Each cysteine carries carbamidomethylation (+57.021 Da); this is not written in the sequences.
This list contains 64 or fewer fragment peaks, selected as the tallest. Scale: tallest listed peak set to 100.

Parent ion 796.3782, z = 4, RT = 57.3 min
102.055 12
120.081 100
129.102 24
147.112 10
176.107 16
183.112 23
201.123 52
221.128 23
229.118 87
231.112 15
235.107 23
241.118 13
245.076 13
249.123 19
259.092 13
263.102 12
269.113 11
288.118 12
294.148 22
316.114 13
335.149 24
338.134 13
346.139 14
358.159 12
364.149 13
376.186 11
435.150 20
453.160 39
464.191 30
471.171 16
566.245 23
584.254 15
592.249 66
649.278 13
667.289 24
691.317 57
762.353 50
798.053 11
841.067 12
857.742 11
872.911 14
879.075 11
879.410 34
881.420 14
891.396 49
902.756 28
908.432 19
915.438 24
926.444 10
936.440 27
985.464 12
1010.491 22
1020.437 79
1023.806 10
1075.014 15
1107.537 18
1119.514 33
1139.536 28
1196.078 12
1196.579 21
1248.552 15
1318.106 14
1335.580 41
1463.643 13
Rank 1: IDFTADQIEEFKEAFSLFDRTPTGEM(ox)K selected as M+1
Confidence: 45%
Competing matches: IDFTADQ(deam)IEEFKEAFSLFDRTPTGEM(ox)K, 40%; another sequence or form, 15%
Species: Homo sapiens; Observed mass: 3181.484 Da (M+1 peak)
Ions assigned (first sequence): 102.055 immonium E, 120.081 immonium F, 129.102 y1-H2O+, 147.112 y1+, 201.123 a2+, 229.118 b2+, 288.118 internal-TAD, 294.148 y2+, 346.139 internal-DFT-H2O, 364.149 internal-DFT, 376.186 b3+, 435.150 internal-TGEM(ox), 872.911 y15++, 936.440 b16++, 1010.491 y17++, 1075.014 y18++, 1107.537 y19-CH4SO++, 1139.536 y19++, 1196.078 y20++, 1196.579 y20++ iso1

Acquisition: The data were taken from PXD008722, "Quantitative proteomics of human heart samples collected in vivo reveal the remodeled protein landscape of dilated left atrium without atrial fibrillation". The sample is from Homo sapiens. Protein digestion was performed with trypsin. Instrument: Q Exactive; fragmentation: HCD.